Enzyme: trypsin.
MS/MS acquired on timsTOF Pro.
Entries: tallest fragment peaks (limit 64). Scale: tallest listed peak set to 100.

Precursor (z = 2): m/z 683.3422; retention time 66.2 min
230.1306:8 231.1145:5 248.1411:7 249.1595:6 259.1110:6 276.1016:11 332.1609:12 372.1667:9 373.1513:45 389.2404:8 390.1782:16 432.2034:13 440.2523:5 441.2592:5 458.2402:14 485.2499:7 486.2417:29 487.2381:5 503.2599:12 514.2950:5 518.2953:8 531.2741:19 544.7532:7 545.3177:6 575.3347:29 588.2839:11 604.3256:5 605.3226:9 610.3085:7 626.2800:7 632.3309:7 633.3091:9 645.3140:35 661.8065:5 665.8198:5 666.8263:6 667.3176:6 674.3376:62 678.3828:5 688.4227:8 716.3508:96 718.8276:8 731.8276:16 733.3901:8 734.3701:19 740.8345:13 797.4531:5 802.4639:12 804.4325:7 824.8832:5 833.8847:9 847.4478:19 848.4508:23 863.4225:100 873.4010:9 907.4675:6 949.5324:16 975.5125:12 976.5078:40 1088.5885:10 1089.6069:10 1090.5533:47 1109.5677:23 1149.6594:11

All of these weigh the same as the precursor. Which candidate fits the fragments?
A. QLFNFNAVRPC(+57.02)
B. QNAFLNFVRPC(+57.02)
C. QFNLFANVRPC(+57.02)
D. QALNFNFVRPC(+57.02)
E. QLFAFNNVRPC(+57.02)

Selected: C, QFNLFANVRPC(+57.02). Per candidate, the matched b and y ions number 6 for A, 3 for B, 10 for C, 3 for D and 4 for E.

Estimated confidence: firm, 99%
Matched peaks:
248.1411: a2
259.1110: b2-NH3
276.1016: y2
372.1667: b3-H2O
373.1513: b3-NH3
390.1782: b3
432.2034: y3
441.2592: int. ANVR
485.2499: b4-H2O
486.2417: b4-NH3
503.2599: b4
531.2741: y4
633.3091: b5-NH3
645.3140: y5
674.3376: precursor-H2O++
716.3508: y6
863.4225: y7
976.5078: y8
1090.5533: y9